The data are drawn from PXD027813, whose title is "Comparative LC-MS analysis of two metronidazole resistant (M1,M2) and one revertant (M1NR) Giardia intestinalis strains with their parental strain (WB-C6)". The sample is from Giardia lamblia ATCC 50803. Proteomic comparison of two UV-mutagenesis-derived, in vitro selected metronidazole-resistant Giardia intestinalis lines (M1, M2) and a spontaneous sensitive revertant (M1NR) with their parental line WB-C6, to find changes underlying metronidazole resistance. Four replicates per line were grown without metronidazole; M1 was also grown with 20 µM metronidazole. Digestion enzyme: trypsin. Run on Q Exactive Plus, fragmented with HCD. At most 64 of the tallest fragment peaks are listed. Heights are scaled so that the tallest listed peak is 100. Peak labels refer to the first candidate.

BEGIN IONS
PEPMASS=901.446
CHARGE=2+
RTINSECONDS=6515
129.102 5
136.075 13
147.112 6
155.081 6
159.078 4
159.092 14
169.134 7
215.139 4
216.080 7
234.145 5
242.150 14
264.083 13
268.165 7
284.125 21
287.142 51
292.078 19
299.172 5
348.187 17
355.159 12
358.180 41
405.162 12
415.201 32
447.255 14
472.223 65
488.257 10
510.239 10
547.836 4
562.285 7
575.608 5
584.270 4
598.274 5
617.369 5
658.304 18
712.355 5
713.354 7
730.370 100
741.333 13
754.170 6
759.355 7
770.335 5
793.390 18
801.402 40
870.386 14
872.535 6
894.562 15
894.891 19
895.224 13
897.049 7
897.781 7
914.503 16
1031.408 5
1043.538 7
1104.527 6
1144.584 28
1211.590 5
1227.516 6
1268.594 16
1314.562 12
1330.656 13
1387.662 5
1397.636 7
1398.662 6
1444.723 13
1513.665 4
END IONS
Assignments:
| m/z | ion |
|---|---|
| 147.112 | y1 |
| 234.145 | y2 |
| 348.187 | y3 |
| 447.255 | y4 |
| 562.285 | y5 |
| 730.370 | y7 |
| 801.402 | y8 |
| 914.503 | y9 |
| 1043.538 | y10 |
| 1144.584 | y11 |
| 1330.656 | y12 |
| 1387.662 | y13 |
| 1444.723 | y14 |
| 287.142 | b2 |
| 358.180 | b3 |
| 415.201 | b4 |
| 472.223 | b5 |
| 658.304 | b6 |
| 759.355 | b7 |
| 129.102 | y1-H2O |
| 712.355 | y7-H2O |
| 713.354 | y7-NH3 |
| 741.333 | b7-H2O |
| 870.386 | b8-H2O |
| 242.150 | internal LAG |
| 284.125 | internal PAD |
| 299.172 | internal LAGG |
| 355.159 | internal APAD |
| 584.270 | internal PADVNS |
| 159.092 | Imm-W |
Sequence: [Acetyl]-MLAGGWTELAPADVNSK, almost certain, 99%
Mods: acetylation on the N-terminus
Elemental formula: C79H124N20O26S
Calculated mass: 1800.8716 Da
Explained intensity: 67%
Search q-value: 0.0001
Protein's organism: Giardia intestinalis
Observed mass: 1800.877 Da